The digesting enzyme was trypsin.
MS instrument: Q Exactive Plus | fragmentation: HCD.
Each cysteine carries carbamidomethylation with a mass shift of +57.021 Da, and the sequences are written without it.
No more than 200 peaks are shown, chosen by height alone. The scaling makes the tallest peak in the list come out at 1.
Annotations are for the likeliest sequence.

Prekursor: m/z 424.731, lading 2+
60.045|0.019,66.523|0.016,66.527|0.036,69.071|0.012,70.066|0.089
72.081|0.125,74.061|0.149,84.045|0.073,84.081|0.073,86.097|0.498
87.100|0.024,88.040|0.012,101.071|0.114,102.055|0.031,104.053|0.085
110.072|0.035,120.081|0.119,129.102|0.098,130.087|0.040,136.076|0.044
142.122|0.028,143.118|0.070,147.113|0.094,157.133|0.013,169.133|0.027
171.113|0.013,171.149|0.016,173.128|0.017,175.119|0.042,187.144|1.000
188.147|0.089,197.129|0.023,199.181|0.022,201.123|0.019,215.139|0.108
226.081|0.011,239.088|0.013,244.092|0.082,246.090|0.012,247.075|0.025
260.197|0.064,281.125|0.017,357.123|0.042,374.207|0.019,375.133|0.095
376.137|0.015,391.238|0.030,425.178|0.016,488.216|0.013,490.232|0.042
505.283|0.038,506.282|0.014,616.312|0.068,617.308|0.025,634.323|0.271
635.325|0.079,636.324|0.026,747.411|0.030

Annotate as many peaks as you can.
  147.113 y1 +K
  260.197 y2 +L
  391.238 y3 +M
  505.283 y4 +N
  634.323 y5 +E
  747.411 y6 +I
  374.207 y6++
  215.139 b2 +TI
  129.102 y1-H2O
  130.087 y1-NH3
  616.312 y5-H2O
  197.129 b2-H2O
  74.061 a1
  187.144 a2
  226.081 int(EN-H2O)
  244.092 int(EN)
  246.090 int(NM)
  357.123 int(ENM-H2O)
  375.133 int(ENM)
  488.216 int(IENM)
  84.045 imm(E-H2O)
  84.081 imm(K-NH3)
  86.097 imm(L/I)
  102.055 imm(E)
  104.053 imm(M)
  87.100 imm(L/I) isotope
  188.147 a2 isotope
  376.137 int(ENM) isotope
  506.282 y4 isotope
  635.325 y5 isotope
  636.324 y5 2nd isotope

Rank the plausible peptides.
- TIENMLK: high, 99%

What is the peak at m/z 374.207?
Identity of m/z 374.207: y6++ - the last 6 residues (IENMLK), charge 2+.